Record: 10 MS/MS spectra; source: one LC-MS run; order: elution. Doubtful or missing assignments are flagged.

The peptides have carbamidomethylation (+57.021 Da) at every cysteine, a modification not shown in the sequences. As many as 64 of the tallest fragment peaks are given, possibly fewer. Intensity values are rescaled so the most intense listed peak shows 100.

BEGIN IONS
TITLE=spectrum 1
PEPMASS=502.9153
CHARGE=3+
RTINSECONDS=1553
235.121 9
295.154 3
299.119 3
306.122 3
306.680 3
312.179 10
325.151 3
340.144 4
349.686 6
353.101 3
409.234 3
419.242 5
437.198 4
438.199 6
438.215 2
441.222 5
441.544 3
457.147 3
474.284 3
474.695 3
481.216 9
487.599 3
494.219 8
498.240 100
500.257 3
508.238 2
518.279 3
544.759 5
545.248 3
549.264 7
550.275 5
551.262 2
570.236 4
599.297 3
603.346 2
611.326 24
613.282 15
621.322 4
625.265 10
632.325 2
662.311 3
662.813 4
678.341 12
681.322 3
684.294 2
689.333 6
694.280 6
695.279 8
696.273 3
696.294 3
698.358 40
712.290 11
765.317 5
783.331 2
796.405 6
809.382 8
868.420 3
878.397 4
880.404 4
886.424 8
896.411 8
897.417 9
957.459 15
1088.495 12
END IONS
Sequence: LAPHMAGMSIGEHR (0.99)
Modifications: none | Elemental formula: C63H103N21O18S2 | Bond coverage: 11 of 13 | Observed mass: 1505.724 Da
Peak labels:
  312.179 y_2
  441.222 y_3
  498.240 y_4
  611.326 y_5
  698.358 y_6
  349.686 y_6²⁺
  886.424 y_8
  957.459 y_9
  1088.495 y_10
  544.759 y_10²⁺
  613.282 y_11²⁺
  441.544 y_12³⁺
  419.242 b_4
  550.275 b_5
  621.322 b_6
  678.341 b_7
  809.382 b_8
  896.411 b_9
  295.154 y_2-NH3
  481.216 y_4-NH3
  868.420 y_8-H2O
  878.397 b_9-H2O
  235.121 internal-PH
  340.144 internal-HMA
  437.198 internal-APHM
  494.219 internal-PHMAG

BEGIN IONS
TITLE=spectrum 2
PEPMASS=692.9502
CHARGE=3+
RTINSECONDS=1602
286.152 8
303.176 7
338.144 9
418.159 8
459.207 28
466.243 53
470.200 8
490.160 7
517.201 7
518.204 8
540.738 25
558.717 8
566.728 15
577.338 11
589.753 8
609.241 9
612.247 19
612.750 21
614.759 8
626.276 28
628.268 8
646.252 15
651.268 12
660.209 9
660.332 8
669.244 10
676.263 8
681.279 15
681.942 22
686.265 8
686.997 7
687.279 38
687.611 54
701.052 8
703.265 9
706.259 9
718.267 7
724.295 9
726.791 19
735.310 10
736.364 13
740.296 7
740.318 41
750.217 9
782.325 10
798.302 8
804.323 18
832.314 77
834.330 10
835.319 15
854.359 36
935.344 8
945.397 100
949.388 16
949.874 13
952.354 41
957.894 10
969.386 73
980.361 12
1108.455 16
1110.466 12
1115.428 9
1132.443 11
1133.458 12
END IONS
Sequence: YSEHEGELYDNNCYQR (0.99)
Modifications: only the fixed ones | Elemental formula: C87H121N25O33S | Bond coverage: 11 of 15 | Observed mass: 2075.829 Da
Peak labels:
  303.176 y_2
  466.243 y_3
  626.276 y_4
  740.318 y_5
  854.359 y_6
  969.386 y_7
  1132.443 y_8
  566.728 y_8²⁺
  517.201 b_4
  646.252 b_5
  703.265 b_6
  832.314 b_7
  945.397 b_8
  1108.455 b_9
  612.247 b_10²⁺
  286.152 y_2-NH3
  609.241 y_4-NH3
  952.354 y_7-NH3
  1115.428 y_8-NH3
  614.759 y_9-NH3²⁺
  687.279 prec-NH3³⁺
  612.750 b_10²⁺ isotope
  687.611 prec-NH3³⁺ isotope

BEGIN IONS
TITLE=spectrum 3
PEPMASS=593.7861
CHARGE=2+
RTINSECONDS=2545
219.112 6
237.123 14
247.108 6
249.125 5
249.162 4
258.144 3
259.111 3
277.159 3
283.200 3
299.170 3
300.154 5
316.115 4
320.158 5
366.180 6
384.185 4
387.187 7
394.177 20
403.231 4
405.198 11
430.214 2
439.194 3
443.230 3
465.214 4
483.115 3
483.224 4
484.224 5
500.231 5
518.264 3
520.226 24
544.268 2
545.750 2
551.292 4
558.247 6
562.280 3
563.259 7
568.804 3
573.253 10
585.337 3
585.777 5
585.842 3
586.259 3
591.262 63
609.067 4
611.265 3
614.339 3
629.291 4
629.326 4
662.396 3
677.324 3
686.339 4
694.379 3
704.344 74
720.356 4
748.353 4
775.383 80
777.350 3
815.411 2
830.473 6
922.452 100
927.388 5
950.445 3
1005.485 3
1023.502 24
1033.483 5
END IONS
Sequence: YTFAIADEEK (0.99)
Modifications: none | Elemental formula: C54H79N11O19 | Bond coverage: 7 of 9 | Observed mass: 1185.558 Da
Peak labels:
  405.198 y_3
  520.226 y_4
  591.262 y_5
  704.344 y_6
  775.383 y_7
  922.452 y_8
  1023.502 y_9
  483.224 b_4
  258.144 y_2-H2O
  387.187 y_3-H2O
  573.253 y_5-H2O
  686.339 y_6-H2O
  1005.485 y_9-H2O
  247.108 b_2-H2O
  394.177 b_3-H2O
  465.214 b_4-H2O
  237.123 a_2
  219.112 internal-FA
  249.125 internal-TF
  300.154 internal-IAD
  316.115 internal-ADE
  320.158 internal-TFA
  403.231 internal-FAIA

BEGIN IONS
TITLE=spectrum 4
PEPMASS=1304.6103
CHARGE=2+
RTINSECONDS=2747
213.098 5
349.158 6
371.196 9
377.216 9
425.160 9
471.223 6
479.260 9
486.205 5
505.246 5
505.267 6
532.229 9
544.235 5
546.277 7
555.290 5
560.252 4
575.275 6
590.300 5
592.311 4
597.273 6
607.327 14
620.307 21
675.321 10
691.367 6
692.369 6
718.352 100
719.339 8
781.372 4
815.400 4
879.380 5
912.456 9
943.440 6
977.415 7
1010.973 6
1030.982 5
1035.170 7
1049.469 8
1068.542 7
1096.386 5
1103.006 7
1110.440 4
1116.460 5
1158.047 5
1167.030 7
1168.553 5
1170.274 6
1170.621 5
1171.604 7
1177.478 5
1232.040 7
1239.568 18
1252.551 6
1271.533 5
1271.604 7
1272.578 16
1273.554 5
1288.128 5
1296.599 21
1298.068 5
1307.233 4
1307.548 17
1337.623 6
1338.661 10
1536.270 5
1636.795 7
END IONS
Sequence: LYQGQQPPPGGDVPPTGDEGNKDEL (0.90)
Modifications: none | Elemental formula: C112H170N30O42 | Bond coverage: 6 of 24 | Observed mass: 2607.206 Da
Peak labels:
  675.321 y_6
  590.300 b_5
  718.352 b_6
  815.400 b_7
  912.456 b_8
  1337.623 b_13
  1158.047 y_23-NH3²⁺
  1239.568 y_24-NH3²⁺
  377.216 a_3

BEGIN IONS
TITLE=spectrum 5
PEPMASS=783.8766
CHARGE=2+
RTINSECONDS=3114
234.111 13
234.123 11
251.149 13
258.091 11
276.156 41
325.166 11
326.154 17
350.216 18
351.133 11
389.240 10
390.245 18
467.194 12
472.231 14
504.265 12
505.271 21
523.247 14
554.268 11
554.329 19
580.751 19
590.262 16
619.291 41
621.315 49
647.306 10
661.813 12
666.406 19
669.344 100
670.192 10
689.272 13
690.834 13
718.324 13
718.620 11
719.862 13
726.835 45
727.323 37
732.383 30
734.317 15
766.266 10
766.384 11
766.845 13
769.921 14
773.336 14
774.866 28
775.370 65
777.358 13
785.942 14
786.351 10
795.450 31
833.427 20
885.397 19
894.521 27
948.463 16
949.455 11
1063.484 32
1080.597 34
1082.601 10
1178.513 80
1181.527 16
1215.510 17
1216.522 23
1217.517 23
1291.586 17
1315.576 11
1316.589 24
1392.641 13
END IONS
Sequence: WREFLSDDELEK (0.90) / WREFLSDEDLEK (0.05)
Modifications: none | Elemental formula: C70H103N17O24 | Bond coverage: 5 of 11 | Observed mass: 1565.739 Da
Peak labels, taking the likeliest candidate:
  276.156 y_2
  389.240 y_3
  690.834 y_11²⁺
  472.231 b_3
  732.383 b_5
  1178.513 b_9
  1291.586 b_10
  580.751 b_9-H2O²⁺
  774.866 prec-H2O²⁺
  775.370 prec-NH3²⁺

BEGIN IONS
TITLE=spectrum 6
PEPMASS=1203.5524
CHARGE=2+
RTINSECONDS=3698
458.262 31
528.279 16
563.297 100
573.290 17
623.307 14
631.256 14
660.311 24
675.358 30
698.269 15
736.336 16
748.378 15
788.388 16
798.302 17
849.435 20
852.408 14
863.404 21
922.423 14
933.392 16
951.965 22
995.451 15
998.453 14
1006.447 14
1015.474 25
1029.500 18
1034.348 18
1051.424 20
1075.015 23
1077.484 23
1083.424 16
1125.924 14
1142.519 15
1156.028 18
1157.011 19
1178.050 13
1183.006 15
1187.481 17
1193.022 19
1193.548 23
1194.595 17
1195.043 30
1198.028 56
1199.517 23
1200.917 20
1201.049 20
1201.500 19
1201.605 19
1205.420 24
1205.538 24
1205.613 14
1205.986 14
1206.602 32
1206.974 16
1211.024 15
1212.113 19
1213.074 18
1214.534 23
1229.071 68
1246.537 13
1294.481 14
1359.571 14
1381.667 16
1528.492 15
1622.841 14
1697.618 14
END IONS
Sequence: TKIDDYLYGMETNPSDPQYR (0.90)
Modifications: none | Elemental formula: C105H156N26O37S | Bond coverage: 5 of 19 | Observed mass: 2405.090 Da
Peak labels:
  563.297 y_4
  1077.484 y_9
  458.262 b_4
  573.290 b_5
  849.435 b_7
  922.423 b_16²⁺
  660.311 y_5-H2O
  1195.043 prec-NH3²⁺

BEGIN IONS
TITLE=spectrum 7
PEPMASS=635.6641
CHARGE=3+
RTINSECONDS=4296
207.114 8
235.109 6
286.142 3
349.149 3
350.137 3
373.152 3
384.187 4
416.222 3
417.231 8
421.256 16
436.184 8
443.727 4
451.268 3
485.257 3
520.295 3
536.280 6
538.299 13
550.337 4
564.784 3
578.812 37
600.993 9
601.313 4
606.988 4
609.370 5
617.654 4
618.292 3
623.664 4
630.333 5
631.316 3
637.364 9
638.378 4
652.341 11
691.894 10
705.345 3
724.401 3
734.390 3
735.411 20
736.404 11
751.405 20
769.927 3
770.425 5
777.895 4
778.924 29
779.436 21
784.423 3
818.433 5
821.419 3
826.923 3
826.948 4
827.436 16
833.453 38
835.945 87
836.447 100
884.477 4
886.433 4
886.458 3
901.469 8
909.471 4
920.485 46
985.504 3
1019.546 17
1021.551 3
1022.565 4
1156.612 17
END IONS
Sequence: SFNSSIIHVSPSIDVFR (0.99)
Modifications: none | Elemental formula: C86H133N23O26 | Bond coverage: 12 of 16 | Observed mass: 1903.970 Da
Peak labels:
  421.256 y_3
  536.280 y_4
  736.404 y_6
  833.453 y_7
  417.231 y_7²⁺
  920.485 y_8
  1019.546 y_9
  1156.612 y_10
  578.812 y_10²⁺
  691.894 y_12²⁺
  735.411 y_13²⁺
  778.924 y_14²⁺
  835.945 y_15²⁺
  909.471 y_16²⁺
  235.109 b_2
  349.149 b_3
  436.184 b_4
  886.433 b_8
  443.727 b_8²⁺
  985.504 b_9
  769.927 y_14-H2O²⁺
  770.425 y_14-NH3²⁺
  826.948 y_15-H2O²⁺
  827.436 y_15-NH3²⁺
  618.292 b_6-H2O
  207.114 a_2
  451.268 internal-SIIH
  836.447 y_15²⁺ isotope

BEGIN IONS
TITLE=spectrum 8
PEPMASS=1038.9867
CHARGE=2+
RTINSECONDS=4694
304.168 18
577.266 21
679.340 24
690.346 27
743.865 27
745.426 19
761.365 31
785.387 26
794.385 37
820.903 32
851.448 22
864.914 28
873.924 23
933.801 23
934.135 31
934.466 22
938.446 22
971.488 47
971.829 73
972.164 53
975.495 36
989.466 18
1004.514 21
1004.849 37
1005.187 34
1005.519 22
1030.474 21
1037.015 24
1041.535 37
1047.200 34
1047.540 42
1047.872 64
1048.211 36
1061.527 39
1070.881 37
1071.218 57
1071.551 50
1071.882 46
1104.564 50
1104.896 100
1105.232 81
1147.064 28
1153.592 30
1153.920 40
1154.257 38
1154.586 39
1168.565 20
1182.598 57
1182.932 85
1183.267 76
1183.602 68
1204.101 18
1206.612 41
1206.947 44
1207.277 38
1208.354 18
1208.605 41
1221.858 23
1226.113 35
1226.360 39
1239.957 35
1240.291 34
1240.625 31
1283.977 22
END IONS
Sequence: M(+15.99)NIDTDTQYAYWEGILK (0.60) / LSARKETNGNHSNDTNYR (0.10) / other (0.30)
Observed mass: 2075.959 Da
Peak labels, taking the likeliest candidate:
  745.426 y_6
  743.865 y_12²⁺
  794.385 y_13²⁺
  785.387 y_13-H2O²⁺
  1030.474 prec-NH3²⁺

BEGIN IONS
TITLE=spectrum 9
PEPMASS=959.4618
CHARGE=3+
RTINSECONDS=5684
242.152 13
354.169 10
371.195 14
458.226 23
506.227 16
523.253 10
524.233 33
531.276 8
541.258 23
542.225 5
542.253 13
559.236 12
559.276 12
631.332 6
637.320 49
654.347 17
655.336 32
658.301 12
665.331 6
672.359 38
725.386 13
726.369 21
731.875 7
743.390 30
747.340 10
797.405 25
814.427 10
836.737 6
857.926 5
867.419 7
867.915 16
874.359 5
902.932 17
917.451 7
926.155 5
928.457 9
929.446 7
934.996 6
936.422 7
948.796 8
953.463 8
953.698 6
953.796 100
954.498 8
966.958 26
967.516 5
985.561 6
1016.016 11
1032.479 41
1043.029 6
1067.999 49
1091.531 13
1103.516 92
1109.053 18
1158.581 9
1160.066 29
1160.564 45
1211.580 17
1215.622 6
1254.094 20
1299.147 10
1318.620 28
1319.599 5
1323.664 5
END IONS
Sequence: QLESNVAAMQADLDEAVSELKNSEER (0.90)
Modifications: none | Elemental formula: C117H194N34O48S | Bond coverage: 11 of 25 | Observed mass: 2875.364 Da
Peak labels:
  1091.531 y_9
  631.332 y_11²⁺
  867.419 y_15²⁺
  902.932 y_16²⁺
  966.958 y_17²⁺
  1032.479 y_18²⁺
  1067.999 y_19²⁺
  1103.516 y_20²⁺
  242.152 b_2
  371.195 b_3
  458.226 b_4
  354.169 b_3-NH3
  953.463 prec-H2O³⁺
  953.796 prec-NH3³⁺

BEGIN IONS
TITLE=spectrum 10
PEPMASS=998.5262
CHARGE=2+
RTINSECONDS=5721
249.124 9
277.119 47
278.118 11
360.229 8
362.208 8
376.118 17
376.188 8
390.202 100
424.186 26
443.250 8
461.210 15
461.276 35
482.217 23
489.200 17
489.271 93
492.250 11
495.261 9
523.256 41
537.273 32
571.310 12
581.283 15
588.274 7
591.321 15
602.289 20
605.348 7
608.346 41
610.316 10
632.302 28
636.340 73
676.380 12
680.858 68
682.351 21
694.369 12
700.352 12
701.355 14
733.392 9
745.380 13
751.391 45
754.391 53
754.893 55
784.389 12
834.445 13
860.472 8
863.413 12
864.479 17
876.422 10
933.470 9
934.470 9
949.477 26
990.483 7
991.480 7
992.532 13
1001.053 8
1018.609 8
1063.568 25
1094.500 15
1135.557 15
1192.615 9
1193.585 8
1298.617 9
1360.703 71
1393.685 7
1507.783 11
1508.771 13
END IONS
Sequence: FEIVFPAAEQLGLVCFR (0.90) / FEIVFPAEAQLGLVCFR (0.05)
Modifications: only the fixed ones | Elemental formula: C94H142N22O24S | Bond coverage: 12 of 16 | Observed mass: 1995.038 Da
Peak labels, taking the likeliest candidate:
  482.217 y_3
  581.283 y_4
  694.369 y_5
  751.391 y_6
  864.479 y_7
  992.532 y_8
  1192.615 y_10
  1360.703 y_12
  680.858 y_12²⁺
  1507.783 y_13
  754.391 y_13²⁺
  860.472 y_15²⁺
  277.119 b_2
  390.202 b_3
  489.271 b_4
  636.340 b_5
  733.392 b_6
  745.380 y_13-H2O²⁺
  249.124 a_2
  362.208 a_3
  461.276 a_4
  608.346 a_5
  360.229 internal-IVF
  610.316 internal-PAAEQL
  754.893 y_13²⁺ isotope
Likely interfering peptide: VTIEGAEYWDSAASLMVR (2+, m/z 999.49): b_4 443.250, b_6 571.310, y_5 605.348, y_6 676.380, b_7 700.352, y_8 834.445, b_8 863.413, y_9 949.477, y_10 1135.557, y_11 1298.617

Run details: This sample is of Adineta vaga origin. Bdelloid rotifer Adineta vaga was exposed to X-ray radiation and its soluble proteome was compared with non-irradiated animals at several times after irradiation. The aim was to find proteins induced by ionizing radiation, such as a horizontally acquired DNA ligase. The sample: material: whole animal soluble protein extract. The digesting enzyme was trypsin. Instrument = timsTOF Pro.